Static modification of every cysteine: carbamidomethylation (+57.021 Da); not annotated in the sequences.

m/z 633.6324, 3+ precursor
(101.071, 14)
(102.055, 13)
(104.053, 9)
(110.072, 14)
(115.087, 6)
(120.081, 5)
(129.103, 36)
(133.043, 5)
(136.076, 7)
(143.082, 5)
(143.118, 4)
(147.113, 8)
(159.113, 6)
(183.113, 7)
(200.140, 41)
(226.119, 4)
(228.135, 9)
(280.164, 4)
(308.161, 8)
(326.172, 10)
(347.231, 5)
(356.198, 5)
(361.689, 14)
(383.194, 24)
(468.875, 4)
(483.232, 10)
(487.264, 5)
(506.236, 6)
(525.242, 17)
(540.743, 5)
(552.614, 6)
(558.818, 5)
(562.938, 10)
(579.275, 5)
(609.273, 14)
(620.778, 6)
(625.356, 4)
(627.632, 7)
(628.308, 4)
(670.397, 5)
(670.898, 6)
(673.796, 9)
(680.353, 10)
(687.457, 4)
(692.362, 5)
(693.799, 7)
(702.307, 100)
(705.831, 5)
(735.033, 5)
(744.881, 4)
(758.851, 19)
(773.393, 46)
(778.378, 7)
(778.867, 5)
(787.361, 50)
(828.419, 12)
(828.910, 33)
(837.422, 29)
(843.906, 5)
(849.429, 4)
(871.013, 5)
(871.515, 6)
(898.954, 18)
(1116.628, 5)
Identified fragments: 361.689 -> y5++; 483.232 -> y7++; 540.743 -> y8++; 609.273 -> y9++; 673.796 -> y10++; 702.307 -> y11++; 758.851 -> y12++; 787.361 -> y13++; 525.242 -> y13+++; 843.906 -> y14++; 562.938 -> y14+++; 326.172 -> b3; 383.194 -> b4; 693.799 -> y11-NH3++; 308.161 -> b3-H2O; 627.632 -> precursor-H2O+++; 228.135 -> int(GLG); 101.071 -> imm. Q; 102.055 -> imm. E; 110.072 -> imm. H; 136.076 -> imm. Y
Peptide call: [Gln->pyro-Glu]-QTLGLGEHDQDNRRNY (99%)
Elemental formula: C78H119N27O29; Calculated monoisotopic mass: 1897.8667 Da; Bond coverage: 9 of 15; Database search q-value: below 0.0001; Measured neutral mass: 1897.875 Da; Order taken from the database: Q1-T2, Q10-D11, N12-Y16

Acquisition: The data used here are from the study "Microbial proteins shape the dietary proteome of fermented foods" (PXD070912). Experimental condition: material: tempeh; extract: SDS lysate, S-Trap tryptic peptides. Proteins were subjected to digestion with trypsin. Instrument = Orbitrap Exploris 480; fragmentation = HCD.